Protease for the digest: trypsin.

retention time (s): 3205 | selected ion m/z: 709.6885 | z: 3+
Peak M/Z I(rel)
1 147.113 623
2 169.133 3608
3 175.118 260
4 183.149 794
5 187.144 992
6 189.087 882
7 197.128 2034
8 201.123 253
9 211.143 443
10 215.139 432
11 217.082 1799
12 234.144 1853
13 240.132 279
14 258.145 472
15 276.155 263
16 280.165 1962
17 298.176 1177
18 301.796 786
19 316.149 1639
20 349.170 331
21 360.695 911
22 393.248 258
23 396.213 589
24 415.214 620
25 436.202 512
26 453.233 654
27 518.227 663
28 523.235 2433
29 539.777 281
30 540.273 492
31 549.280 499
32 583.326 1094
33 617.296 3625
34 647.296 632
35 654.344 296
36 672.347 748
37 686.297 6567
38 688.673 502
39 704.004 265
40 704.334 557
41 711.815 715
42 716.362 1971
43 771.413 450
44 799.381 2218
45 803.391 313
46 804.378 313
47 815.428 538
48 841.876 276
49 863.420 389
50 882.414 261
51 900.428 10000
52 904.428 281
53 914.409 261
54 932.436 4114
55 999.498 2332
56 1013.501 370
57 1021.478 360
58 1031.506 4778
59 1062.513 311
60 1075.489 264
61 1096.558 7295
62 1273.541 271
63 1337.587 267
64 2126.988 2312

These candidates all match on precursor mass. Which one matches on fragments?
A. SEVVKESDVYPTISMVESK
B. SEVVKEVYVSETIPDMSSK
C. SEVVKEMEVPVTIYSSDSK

Choice C (SEVVKEMEVPVTIYSSDSK).

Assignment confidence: 99%
Labelled peaks: 147.113 -> y1, 169.133 -> internal-VP-CO, 187.144 -> internal-TI-CO, 189.087 -> a2, 197.128 -> internal-VP, 201.123 -> internal-VT, 215.139 -> internal-TI, 217.082 -> b2, 234.144 -> y2, 240.132 -> internal-KE-H2O, 258.145 -> internal-KE, 280.165 -> internal-PVT-H2O, 298.176 -> internal-PVT, 316.149 -> b3, 349.170 -> y3, 415.214 -> b4, 436.202 -> y4, 518.227 -> internal-KEME, 523.235 -> y5, 539.777 -> y10-H2O^2, 654.344 -> b6-H2O, 672.347 -> b6, 686.297 -> y6, 704.004 -> precursor-NH3^3, 704.334 -> precursor-NH3^3 isotope, 799.381 -> y7, 803.391 -> b7, 882.414 -> y8-H2O, 900.428 -> y8, 932.436 -> b8, 999.498 -> y9, 1013.501 -> b9-H2O, 1031.506 -> b9, 1096.558 -> y10